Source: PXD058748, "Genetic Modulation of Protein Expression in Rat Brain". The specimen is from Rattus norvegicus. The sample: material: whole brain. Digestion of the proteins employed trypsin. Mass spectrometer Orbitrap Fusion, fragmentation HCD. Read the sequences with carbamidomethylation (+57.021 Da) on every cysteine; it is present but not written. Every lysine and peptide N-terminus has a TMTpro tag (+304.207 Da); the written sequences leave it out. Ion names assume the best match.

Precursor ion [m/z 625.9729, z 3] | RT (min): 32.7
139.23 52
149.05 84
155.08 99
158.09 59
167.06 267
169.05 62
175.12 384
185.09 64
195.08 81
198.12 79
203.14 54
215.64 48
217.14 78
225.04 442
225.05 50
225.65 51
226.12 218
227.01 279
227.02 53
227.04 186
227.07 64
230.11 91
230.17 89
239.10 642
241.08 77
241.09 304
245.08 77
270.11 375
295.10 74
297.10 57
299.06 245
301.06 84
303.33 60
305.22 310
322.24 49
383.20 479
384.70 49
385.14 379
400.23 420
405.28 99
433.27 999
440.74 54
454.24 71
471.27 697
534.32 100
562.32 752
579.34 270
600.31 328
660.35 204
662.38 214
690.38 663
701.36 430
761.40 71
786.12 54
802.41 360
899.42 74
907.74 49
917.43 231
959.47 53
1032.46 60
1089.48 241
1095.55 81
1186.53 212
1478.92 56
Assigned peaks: 175.12 y1; 400.23 y3; 471.27 y4; 600.31 y5; 701.36 y6; 802.41 y7; 917.43 y8; 1032.46 y9; 1089.48 y10; 1186.53 y11; 433.27 b1; 562.32 b2; 690.38 b3; 959.47 b6; 158.09 y1-NH3; 383.20 y3-NH3; 454.24 y4-NH3; 899.42 y8-H2O; 405.28 a1; 534.32 a2; 662.38 a3; 155.08 internal-PG; 198.12 internal-QP-CO; 226.12 internal-QP; 270.11 internal-PGD; 385.14 internal-PGDD; 305.22 cleaved tag
Possible peptides:
1) QEQPGDDTTEAPQR (0.99)
Precursor error: +2.0 ppm; Matched intensity: 64%; Cleavages seen: 12 of 13